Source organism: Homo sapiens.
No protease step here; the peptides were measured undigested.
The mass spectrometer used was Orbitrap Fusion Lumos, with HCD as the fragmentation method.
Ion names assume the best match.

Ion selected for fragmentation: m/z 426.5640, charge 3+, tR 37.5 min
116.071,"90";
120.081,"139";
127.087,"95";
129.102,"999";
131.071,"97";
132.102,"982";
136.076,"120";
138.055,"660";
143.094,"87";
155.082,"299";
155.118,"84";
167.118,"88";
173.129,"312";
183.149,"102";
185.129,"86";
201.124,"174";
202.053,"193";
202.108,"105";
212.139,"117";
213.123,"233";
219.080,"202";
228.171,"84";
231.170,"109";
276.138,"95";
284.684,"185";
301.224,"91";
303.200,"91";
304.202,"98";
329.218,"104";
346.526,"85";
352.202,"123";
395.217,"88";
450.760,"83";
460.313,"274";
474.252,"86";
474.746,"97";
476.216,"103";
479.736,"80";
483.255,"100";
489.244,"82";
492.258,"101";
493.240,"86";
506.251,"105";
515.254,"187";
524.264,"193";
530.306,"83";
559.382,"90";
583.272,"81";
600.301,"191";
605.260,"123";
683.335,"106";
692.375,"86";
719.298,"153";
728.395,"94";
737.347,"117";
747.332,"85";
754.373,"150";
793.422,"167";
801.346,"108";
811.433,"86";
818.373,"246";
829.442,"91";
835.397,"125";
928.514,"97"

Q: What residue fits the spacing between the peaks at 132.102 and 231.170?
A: The spacing comes out at 99.068. That corresponds to valine (V), residue mass 99.068.

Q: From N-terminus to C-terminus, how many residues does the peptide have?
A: It has 11 residues.

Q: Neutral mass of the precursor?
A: Multiplying (m/z − 1.00728) by 3 gives a neutral mass of 1276.670 Da.

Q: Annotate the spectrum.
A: 132.102: y1 +L | 231.170: y2 +V | 460.313: y4 +KT | 559.382: y5 +V | 530.306: y9++ | 219.080: b2 +AM(+15.99) | 476.216: b4 +KE | 605.260: b5 +E | 719.298: b6 +N | 818.373: b7 +V | 524.264: b9++ +KT | 155.082: b2-CH4SO | 754.373: b7-CH4SO | 801.346: b7-NH3 | 515.254: b9-H2O++ | 329.218: int(VKT)

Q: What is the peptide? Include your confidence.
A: AM(+15.99)KEENVKTVL
Probability correct: 0.99
Other contenders: none found

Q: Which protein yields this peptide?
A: Carbamoyl-phosphate synthase [ammonia], mitochondrial (CPS1, P31327), residues 451 to 461.